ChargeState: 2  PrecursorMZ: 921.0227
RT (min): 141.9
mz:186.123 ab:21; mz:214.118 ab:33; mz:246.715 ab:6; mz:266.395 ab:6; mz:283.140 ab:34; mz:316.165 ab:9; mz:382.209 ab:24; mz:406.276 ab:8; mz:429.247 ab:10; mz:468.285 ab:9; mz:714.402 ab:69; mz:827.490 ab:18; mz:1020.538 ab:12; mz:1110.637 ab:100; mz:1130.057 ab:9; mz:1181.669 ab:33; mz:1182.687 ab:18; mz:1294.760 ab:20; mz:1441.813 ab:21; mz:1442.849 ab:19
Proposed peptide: NVSVFLAPSVLPLLEDK
How sure: probable, 90%
Modified residues: none | Chemical formula: C86H141N19O25 | Bond coverage: 6 of 16 | Precursor neutral mass: 1840.031 Da | Order not fixed by the main ion series: N1-V2, S3-F5, P8-V10, P12-K17
Fragment assignments:
- 1110.637: y10
- 714.402: y6
- 283.140: b3-H2O
- 1181.669: y11
- 214.118: b2
- 382.209: b4-H2O
- 186.123: a2
- 1294.760: y12
- 827.490: y7
- 429.247: int(FLAP)

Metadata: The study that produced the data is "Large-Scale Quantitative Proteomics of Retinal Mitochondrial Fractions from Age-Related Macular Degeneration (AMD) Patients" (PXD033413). Sampled organism(s): Homo sapiens. Sample conditions: material: retinal pigment epithelium, organelle-enriched fraction; clinical group: early AMD (Minnesota Grading System stage 2). Proteolysis was carried out with trypsin. What were the spectra measured on? Orbitrap Fusion Lumos.